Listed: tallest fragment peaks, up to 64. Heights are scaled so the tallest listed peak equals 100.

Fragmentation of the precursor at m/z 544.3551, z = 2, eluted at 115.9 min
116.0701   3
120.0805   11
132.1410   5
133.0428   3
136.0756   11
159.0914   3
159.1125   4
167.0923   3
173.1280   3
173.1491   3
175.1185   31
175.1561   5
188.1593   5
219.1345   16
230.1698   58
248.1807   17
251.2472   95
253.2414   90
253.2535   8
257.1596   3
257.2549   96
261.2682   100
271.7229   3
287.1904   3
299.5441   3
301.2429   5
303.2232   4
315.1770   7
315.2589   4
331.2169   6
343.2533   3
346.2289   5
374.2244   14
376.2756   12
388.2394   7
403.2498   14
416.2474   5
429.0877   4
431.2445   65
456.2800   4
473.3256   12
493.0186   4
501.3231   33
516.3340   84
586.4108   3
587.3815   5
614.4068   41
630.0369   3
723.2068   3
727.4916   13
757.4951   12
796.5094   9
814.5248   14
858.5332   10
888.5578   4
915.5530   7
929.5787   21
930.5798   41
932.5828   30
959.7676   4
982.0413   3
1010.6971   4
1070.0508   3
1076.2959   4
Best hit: (+229.16)-TGLILSVR 0.99
Formula: C46[13C]4H91N12[15N]O13
Mass error: -0.7 ppm
Intensity explained: 23%
Backbone bonds with an ion: 7 of 7
Neutral mass: 1086.696 Da
Order not fixed by the main ion series: none
Interpreted peaks: 230.1698 [whole tag] | 614.4068 [b4] | 501.3231 [b3] | 175.1185 [y1] | 814.5248 [b6] | 727.4916 [b5] | 473.3256 [a3] | 757.4951 [y7] | 796.5094 [b6-H2O] | 388.2394 [b2] | 331.2169 [b1] | 587.3815 [y5] | 303.2232 [a1] | 257.1596 [y2-NH3] | 586.4108 [a4]

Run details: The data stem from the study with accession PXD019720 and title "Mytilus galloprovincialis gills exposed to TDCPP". The material is from Mytilus galloprovincialis. Sample details: run type: fraction series; material: gills; mixed conditions: control, solvent control (acetone) and TDCPP 10 µg/L at 7 and 28 days; extract: high pH reversed-phase peptide fraction; fraction: fraction 8. Enzymatic digestion was performed using trypsin. Measured on LTQ Orbitrap Elite.